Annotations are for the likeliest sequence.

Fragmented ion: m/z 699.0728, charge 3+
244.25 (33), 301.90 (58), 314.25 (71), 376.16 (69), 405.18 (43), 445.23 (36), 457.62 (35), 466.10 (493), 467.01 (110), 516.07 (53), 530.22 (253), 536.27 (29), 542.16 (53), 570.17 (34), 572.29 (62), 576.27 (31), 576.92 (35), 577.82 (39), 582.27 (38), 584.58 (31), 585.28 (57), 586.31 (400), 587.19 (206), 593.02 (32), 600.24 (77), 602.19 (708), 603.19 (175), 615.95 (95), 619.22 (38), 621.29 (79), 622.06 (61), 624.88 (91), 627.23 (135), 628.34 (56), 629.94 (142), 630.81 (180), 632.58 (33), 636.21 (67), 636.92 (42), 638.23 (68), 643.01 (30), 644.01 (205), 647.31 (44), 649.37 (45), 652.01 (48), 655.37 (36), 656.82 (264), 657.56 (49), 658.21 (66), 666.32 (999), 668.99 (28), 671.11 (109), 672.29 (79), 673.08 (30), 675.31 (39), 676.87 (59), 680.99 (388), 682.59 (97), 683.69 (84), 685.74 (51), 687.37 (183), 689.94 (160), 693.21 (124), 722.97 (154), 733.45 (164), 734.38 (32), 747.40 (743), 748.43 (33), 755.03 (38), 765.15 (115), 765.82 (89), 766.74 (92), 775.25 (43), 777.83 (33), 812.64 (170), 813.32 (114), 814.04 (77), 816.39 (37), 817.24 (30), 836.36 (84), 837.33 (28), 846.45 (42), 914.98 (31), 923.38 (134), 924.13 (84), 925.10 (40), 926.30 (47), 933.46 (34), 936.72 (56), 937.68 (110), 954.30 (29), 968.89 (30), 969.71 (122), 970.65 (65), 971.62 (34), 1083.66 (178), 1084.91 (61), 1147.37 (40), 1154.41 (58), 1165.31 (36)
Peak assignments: y(1) +K(+229.16) at 376.16, y(3) +PE at 602.19, y(4) +Y at 765.15, y(5) +A at 836.36, y(6) +S at 923.38, b(3) +(+229.16)-K(+229.16)TQ at 816.39, b(4) 2+ +D at 466.10, b(5) 2+ +Q at 530.22, b(7) 2+ +LS at 630.81, b(8) 2+ +A at 666.32, b(9) 2+ +Y at 747.40, b(8)-H2O 2+ at 656.82, p-H2O 3+ at 693.21, y(3) isotope at 603.19, y(5) isotope at 837.33
What it could be:
- (+229.16)-K(+229.16)TQDQLSAYPEK(+229.16) | almost certain
Modifications: a TMT 6/10/11-plex tag on the N-terminus, a TMT 6/10/11-plex tag on K1 and a TMT 6/10/11-plex tag on K12
Molecular formula: C85[13C]12H158N19[15N]3O28
Monoisotopic mass: 2094.1930 Da
Mass error: +1.7 ppm
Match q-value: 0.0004
Neutral mass: 2094.197 Da

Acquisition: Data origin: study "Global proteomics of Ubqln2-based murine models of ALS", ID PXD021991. Species listed for the study: Homo sapiens and Mus musculus. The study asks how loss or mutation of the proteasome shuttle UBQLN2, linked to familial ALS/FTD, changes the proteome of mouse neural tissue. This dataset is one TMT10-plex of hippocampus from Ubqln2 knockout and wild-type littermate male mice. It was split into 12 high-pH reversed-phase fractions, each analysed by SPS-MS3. Urea lysis, reduction/alkylation, methanol-chloroform precipitation, LysC/trypsin digestion, TMT10-plex labelling, basic-pH reversed-phase fractionation (12 fractions), nanoLC C18 with SPS-MS3 on an Orbitrap Fusion. Conditions of this sample: material: hippocampus; tmt channels: Ubqln2 knockout and wild type littermates mixed; method: TMT10-plex SPS-MS3, Orbitrap Fusion; fraction: 9. The digesting enzyme was trypsin. Fragmentation was done with CID. Fragment m/z values are accurate only to about 0.5.